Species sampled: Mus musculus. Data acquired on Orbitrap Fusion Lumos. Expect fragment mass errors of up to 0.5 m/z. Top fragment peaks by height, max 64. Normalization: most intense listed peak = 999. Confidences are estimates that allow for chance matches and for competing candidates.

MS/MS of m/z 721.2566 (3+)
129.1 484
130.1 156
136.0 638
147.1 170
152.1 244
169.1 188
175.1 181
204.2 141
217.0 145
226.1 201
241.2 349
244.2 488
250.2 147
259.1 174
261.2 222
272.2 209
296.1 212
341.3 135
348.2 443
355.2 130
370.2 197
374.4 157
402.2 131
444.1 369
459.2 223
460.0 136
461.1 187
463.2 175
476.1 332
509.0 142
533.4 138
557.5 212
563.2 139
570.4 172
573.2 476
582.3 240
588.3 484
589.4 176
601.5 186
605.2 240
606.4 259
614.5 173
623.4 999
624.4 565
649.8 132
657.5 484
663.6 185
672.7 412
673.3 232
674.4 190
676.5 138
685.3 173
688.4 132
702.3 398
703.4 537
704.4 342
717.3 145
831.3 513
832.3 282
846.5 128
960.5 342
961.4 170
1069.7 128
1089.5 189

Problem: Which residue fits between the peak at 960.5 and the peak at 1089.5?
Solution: Delta = 129.0; match: glutamate (E) (residue mass 129.0).

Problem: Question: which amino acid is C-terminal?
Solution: Lysine, written K.

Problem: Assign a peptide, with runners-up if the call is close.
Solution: RDGDEEEEEEEEES[+79.9663]ENK (confidence 0.99)

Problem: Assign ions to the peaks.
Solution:
- b(7), 831.3
- a(2), 244.2
- a(1) or y(1)-H2O, 129.1
- y(5)-H3PO4, 588.3
- b(5), 573.2
- b(6), 702.3
- b(4), 444.1
- b(8), 960.5
- b(7) iso1, 832.3
- y(4)-H3PO4, 459.2
- y(2), 261.2
- b(2), 272.2
- b(9), 1089.5
- y(5)-H3PO4 iso1, 589.4
- y(1), 147.1
- b(8) iso1, 961.4
- y(6)-H3PO4, 717.3

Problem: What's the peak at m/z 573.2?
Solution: The peak at m/z 573.2 is assigned to b(5), which represents the first 5 residues (RDGDE), charge 1+.

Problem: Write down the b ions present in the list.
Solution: b2, b4, b5, b6, b7, b8 and b9.

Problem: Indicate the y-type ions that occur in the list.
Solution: y1 and y2.

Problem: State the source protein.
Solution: Zinc finger E-box-binding homeobox 2 (Zeb2, Q9R0G7), residues 1154 to 1170.